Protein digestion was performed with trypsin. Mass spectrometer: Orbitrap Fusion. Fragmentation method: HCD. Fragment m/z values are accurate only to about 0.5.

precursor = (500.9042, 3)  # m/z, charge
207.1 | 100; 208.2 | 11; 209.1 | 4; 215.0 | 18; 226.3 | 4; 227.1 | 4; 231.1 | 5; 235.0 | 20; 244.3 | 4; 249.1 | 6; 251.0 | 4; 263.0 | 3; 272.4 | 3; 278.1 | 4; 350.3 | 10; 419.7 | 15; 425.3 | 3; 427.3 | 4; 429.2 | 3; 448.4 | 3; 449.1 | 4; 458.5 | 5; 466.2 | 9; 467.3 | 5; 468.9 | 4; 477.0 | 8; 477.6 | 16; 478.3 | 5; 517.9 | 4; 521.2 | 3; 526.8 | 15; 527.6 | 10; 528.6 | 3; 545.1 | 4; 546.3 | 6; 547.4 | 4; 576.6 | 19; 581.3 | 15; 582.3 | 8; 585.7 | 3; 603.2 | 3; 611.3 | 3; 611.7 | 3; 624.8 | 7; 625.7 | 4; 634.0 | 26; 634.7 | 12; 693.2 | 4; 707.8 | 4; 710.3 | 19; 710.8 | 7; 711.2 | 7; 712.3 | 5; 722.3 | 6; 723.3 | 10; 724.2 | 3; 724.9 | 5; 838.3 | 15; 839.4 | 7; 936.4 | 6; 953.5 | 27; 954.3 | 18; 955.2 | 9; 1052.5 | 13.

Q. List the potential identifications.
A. SFDVVDKEDYQR
Assignment confidence: very high

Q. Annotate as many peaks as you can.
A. 207.1 = a2; 235.0 = b2; 350.3 = b3; 419.7 = y6 2+; 466.2 = y3; 477.6 = y7 2+; 526.8 = y8 2+; 576.6 = y9 2+; 581.3 = y4; 634.0 = y10 2+; 710.3 = y5; 838.3 = y6; 839.4 = y6 isotope; 953.5 = y7; 954.3 = y7 isotope; 1052.5 = y8